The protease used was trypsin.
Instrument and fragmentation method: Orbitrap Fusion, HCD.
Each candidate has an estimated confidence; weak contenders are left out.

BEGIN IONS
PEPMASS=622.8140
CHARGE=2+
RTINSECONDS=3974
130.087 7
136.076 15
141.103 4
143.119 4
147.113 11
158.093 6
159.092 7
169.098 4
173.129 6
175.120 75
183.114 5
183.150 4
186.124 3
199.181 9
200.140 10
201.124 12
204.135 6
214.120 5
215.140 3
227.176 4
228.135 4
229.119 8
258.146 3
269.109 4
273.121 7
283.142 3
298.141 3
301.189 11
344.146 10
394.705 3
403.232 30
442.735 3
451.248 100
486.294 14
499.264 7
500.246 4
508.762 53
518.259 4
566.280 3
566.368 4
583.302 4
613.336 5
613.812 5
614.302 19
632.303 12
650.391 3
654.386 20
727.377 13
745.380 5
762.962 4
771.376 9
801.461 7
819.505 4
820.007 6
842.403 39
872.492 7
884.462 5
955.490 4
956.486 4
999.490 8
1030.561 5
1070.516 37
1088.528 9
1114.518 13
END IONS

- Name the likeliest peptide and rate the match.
  #1 LDDLRNDLDR 99%

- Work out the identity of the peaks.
  y7^2+ 451.248; y1 175.120; y8^2+ 508.762; b7 842.403; b9 1070.516; y3 403.232; parent-17^2+ 614.302; b6 727.377; y9-17 1114.518; a2 201.124; y5 632.303; b3 344.146; y6-17 771.376; y8-17 999.490; b2 229.119; y2-17 273.121; int(DLRN) 499.264; y1-17 158.093; parent-18^2+ 613.812; y7-17 884.462; b5 613.336; y4 518.259; b8 M+1 956.486; y4-18 500.246; b8 955.490; y6^2+ 394.705; y9^2+ 566.280; y7-17^2+ 442.735

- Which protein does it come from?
  Cytoskeleton-associated protein 4 (CKAP4, Q07065), residues 581 to 590.

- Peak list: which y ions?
  y1, y3, y4, y5, y6, y7, y8 and y9.